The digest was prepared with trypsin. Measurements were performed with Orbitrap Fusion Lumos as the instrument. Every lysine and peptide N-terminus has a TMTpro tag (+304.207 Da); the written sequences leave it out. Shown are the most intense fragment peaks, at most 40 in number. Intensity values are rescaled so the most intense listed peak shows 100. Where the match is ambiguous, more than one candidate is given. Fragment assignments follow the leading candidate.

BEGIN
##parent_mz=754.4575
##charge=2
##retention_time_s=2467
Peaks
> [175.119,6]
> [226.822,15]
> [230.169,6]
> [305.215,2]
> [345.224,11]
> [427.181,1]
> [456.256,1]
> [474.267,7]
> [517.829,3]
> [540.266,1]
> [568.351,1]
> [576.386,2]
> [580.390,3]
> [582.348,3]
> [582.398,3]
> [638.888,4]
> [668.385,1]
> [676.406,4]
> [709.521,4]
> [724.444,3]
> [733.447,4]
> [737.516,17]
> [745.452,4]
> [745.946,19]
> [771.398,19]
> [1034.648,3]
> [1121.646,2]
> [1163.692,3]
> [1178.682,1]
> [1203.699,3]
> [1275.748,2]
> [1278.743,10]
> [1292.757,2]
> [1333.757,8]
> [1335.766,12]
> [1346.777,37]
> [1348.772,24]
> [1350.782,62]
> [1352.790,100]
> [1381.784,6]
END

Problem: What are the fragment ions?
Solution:
175.119: y1
345.224: y3
474.267: y4
771.398: y7
737.516: b1
1034.648: b4
517.829: b4++
1163.692: b5
582.348: b5++
638.888: b6++
456.256: y4-H2O
709.521: a1
745.452: precursor-H2O++
745.946: precursor-NH3++
427.181: PAEE internal
540.266: PAEEL internal
305.215: whole tag

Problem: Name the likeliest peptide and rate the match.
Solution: KPAEELGR
Confidence in the match: near certain

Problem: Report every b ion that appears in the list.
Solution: b1, b4, b5 and b6.

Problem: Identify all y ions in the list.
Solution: y1, y3, y4 and y7.

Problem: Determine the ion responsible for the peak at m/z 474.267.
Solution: m/z 474.267 is due to y4, that is, the last 4 residues (ELGR), charge 1+.

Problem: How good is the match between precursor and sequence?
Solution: Referenced to the computed m/z of 754.4580, the error is -0.7 ppm.